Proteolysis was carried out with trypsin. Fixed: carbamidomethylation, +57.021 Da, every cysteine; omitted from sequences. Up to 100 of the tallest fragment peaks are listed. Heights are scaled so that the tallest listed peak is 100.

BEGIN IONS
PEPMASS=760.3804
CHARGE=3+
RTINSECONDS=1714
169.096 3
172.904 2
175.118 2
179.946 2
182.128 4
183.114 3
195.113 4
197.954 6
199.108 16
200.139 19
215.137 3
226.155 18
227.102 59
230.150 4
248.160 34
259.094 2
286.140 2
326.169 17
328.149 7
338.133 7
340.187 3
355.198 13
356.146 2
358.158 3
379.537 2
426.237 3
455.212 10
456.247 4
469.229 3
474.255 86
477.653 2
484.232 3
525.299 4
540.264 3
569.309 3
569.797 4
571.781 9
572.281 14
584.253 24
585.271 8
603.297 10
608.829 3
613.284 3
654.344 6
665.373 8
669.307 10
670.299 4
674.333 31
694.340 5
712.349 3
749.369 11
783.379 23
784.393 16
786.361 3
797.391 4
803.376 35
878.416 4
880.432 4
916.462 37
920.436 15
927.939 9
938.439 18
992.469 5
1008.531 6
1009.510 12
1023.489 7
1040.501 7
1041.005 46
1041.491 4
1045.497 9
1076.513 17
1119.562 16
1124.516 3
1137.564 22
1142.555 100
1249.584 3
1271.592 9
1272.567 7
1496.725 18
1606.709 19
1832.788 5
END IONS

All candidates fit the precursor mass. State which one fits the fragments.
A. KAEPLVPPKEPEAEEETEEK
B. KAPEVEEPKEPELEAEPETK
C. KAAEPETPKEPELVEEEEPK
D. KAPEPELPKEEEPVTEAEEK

Chosen: B (KAPEVEEPKEPELEAEPETK).

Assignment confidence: 99%
Matched peaks: {"y10": 1142.555, "y4": 474.255, "internal PE": 227.102, "y8": 916.462, "y7": 803.376, "y2": 248.160, "y6": 674.333, "internal PEVEE": 584.253, "b7": 783.379, "b10": 1137.564, "b2": 200.139, "y13": 1496.725, "internal PK": 226.155, "internal PEV": 326.169, "b10-H2O": 1119.562, "internal PE-CO": 199.108, "internal EPK": 355.198, "internal PEVE": 455.212, "internal PELEAE": 669.307, "y5": 603.297, "y9": 1045.497, "y11": 1271.592, "y10 2+": 571.781, "y18 2+": 1040.501, "internal EEP-H2O": 338.133, "internal PET": 328.149, "b9": 1008.531, "b6": 654.344, "y2-H2O": 230.150, "b8": 880.432, "b5": 525.299, "b2-H2O": 182.128, "y4-H2O": 456.247, "internal EPEL": 469.229, "b4": 426.237, "internal PEL": 340.187, "b2-NH3": 183.114, "internal AP": 169.096, "internal EVE": 358.158, "internal PELEA": 540.264, "internal EEP": 356.146, "internal EE": 259.094}